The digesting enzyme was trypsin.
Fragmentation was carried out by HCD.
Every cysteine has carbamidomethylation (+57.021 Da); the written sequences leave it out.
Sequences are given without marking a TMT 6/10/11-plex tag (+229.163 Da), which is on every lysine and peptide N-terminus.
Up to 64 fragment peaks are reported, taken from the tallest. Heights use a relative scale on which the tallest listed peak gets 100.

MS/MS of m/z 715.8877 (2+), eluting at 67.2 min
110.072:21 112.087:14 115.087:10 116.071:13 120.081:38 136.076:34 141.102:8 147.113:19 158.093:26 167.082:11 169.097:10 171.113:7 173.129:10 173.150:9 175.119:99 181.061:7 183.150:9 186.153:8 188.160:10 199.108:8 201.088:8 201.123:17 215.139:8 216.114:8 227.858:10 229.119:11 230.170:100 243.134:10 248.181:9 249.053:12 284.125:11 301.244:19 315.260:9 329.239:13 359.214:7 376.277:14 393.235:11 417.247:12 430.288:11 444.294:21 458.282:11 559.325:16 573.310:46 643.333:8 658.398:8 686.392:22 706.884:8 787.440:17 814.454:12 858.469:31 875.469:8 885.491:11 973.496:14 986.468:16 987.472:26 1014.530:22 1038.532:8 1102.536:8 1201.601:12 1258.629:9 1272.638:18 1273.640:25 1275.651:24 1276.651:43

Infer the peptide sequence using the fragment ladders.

The neutral mass calculated from the precursor m/z 715.8877 and charge 2+ is 1429.761 Da.

Starting from water plus a proton (19.018), the y series reads from the C-terminus:
y1 175.119: +156.101 = R
y3 417.247: +242.128 = a gap consistent with E + L/I
y? 858.469: +441.222 = an unassigned stretch
y? 973.496: +115.027 = D
y? 1102.536: +129.040 = E
MH+ - last y ion: 328.23 = V with the terminal +229.16

b ladder (N-terminus first), start = proton (1.007):
b1 329.239: +328.232 = V with the terminal +229.16
b2 458.282: +129.043 = E
b3 573.310: +115.028 = D
b4 686.392: +113.082 = L/I
b5 814.454: +128.062 = Q
b6 885.491: +71.037 = A
b7 1014.530: +129.039 = E
Beyond the last b ion, up to the whole peptide (MH+, less water): 398.23 = an unassigned stretch

These singly charged ions give only part of the sequence: VEDLQAE<gap 242.128>R. L is written for L/I.

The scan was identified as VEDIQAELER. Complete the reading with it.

LE weighs 242.127, for the gap of 242.128.
Calculated mass 1429.762 Da; observed 1429.761 Da.

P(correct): 0.99
Peak identities: {"y1": 175.119, "y3": 417.247, "y7": 858.469, "y8": 973.496, "y9": 1102.536, "b1": 329.239, "b2": 458.282, "b3": 573.310, "b4": 686.392, "b5": 814.454, "b6": 885.491, "b7": 1014.530, "y1-NH3": 158.093, "a1": 301.244, "a2": 430.288, "a4": 658.398, "parent-H2O++": 706.884, "imm(R-NH3)": 112.087, "cleaved tag": 230.170}